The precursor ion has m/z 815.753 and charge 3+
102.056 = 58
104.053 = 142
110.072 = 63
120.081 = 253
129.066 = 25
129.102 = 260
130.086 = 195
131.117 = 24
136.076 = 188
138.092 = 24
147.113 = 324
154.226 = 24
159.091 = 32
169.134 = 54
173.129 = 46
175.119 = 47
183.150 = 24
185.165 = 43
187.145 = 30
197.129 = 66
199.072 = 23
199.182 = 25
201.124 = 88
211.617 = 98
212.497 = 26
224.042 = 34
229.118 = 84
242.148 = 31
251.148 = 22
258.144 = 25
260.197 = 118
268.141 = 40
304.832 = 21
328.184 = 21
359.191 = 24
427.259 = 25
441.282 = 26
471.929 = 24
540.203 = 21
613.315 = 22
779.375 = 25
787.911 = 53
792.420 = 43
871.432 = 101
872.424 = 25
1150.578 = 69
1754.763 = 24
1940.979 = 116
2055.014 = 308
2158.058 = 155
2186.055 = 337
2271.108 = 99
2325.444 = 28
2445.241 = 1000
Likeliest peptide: [-17.0265]-QRFEVIDSENLREIVENMIK (strong)
Mods: cyclisation to pyroglutamate on the N-terminus
Formula: C106H173N29O35S
Bond coverage: 6 of 19
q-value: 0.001
Taxon: Bacillus subtilis
Observed mass: 2444.237 Da
Stretches of unproven order: Q1-R2, F3-D7, S8-E16
What each peak is:
* 102.056 = Imm-E
* 104.053 = Imm-M
* 120.081 = Imm-F
* 129.102 = y1-H2O
* 130.086 = y1-NH3
* 147.113 = y1
* 260.197 = y2
* 268.141 = b2
* 328.184 = internal-VID
* 787.911 = y13²⁺
* 871.432 = b7
* 1940.979 = b16
* 2055.014 = b17
* 2158.058 = a18
* 2186.055 = b18
* 2445.241 = prec

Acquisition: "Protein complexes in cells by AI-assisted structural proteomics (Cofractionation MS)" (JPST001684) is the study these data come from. The sample is from Bacillus subtilis subsp. subtilis str. 168. Sample details: strain: 168. The protease here was trypsin. Recorded on Q Exactive.